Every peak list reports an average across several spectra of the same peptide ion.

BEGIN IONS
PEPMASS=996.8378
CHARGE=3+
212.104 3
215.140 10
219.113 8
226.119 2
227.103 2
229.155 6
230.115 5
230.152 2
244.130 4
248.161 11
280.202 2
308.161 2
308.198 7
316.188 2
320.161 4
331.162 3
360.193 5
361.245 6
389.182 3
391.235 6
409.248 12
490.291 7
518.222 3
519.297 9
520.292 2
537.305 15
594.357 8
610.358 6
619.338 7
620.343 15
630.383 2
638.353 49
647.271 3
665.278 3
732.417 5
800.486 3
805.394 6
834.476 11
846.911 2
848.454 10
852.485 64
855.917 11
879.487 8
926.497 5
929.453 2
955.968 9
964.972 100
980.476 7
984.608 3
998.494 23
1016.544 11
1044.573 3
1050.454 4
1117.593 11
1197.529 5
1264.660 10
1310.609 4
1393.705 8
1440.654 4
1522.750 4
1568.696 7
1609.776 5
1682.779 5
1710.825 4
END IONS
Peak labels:
215.14: int(LT)
219.11: int(AF)
230.15: y2-18
248.16: y2
320.16: int(AFT)
361.25: y3
391.24: b3
490.29: y4
619.34: y5
732.42: y6
805.39: y13(2+)
846.91: y14-18(2+)
855.92: y14(2+)
879.49: y7
929.45: y15(2+)
955.97: y16-18(2+)
964.97: y16(2+)
1016.54: y8
1117.59: y9
1264.66: y10
1393.71: y11
1522.75: y12
1609.78: y13
1710.83: y14
Likeliest peptide: KYVLAGEGNKAFTSEEFTHFLEELTK (confidence 0.99)
Mods: none
Elemental formula: C137H206N32O43
Calculated mass: 2987.4917 Da
Cleavages seen: 16 of 25
Protein: Enolase (eno, P0A6P9)
Protein positions: 257-282
Taxon: Escherichia coli
Stretches of unproven order: K1-V3, L4-K10, T25-K26

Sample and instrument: Sample organism: Escherichia coli. Fragmentation type: HCD.